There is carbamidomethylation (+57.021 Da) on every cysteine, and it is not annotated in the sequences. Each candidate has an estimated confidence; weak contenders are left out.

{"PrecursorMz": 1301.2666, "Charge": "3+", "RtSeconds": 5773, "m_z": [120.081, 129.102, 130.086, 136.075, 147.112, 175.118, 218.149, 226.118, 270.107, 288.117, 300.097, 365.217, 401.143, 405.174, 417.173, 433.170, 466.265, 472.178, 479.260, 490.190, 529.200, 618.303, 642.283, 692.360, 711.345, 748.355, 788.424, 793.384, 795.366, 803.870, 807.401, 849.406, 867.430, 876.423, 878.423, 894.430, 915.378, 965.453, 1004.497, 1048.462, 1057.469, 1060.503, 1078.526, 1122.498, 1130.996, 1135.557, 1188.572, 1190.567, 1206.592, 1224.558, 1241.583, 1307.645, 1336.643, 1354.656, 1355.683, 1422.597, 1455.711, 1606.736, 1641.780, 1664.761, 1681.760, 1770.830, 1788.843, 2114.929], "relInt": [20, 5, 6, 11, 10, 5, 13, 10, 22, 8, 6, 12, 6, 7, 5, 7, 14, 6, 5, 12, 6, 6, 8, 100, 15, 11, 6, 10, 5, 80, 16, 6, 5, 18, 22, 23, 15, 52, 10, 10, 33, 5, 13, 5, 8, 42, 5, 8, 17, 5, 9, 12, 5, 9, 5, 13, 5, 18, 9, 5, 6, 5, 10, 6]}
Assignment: YLGPFSGATPSYLTGEFPGDYGW(+15.99)DTAGLSADPETFAK
Certainty: more likely than not, 65%
Alternative assignments: YLGPFSGATPSYLTGEFP(+15.99)GDYGWDTAGLSADPETFAK, less likely, 5%
Same sequence; the site is what is uncertain.
Fragment matches under the best match: 120.081 is immonium F, 129.102 is y1-H2O, 130.086 is y1-NH3, 136.075 is immonium Y, 147.112 is y1, 218.149 is y2, 270.107 is internal PGD, 288.117 is internal TGE, 365.217 is y3, 417.173 is internal FPGD, 433.170 is internal PGDY, 466.265 is y4, 490.190 is internal W(+15.99)DTA, 692.360 is y6, 793.384 is b8, 803.870 is y15-H2O++, 876.423 is b9-H2O, 878.423 is y8, 894.430 is b9, 965.453 is y9, 1048.462 is y20-H2O++, 1057.469 is y20++, 1060.503 is b11-H2O, 1078.526 is b11, 1122.498 is y21-NH3++, 1130.996 is y21++, 1135.557 is y11, 1188.572 is y12-H2O, 1206.592 is y12, 1241.583 is b12, 1307.645 is y13, 1336.643 is b13-H2O, 1354.656 is b13, 1455.711 is b14, 1606.736 is y15-H2O, 1641.780 is b16, 1681.760 is y16, 1770.830 is b17-H2O, 1788.843 is b17

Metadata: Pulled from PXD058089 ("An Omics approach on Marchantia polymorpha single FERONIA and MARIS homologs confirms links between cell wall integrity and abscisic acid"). This one is from Marchantia polymorpha. Proteolysis was carried out with trypsin. For these measurements the instrument was Q Exactive Plus and fragmentation was done by HCD.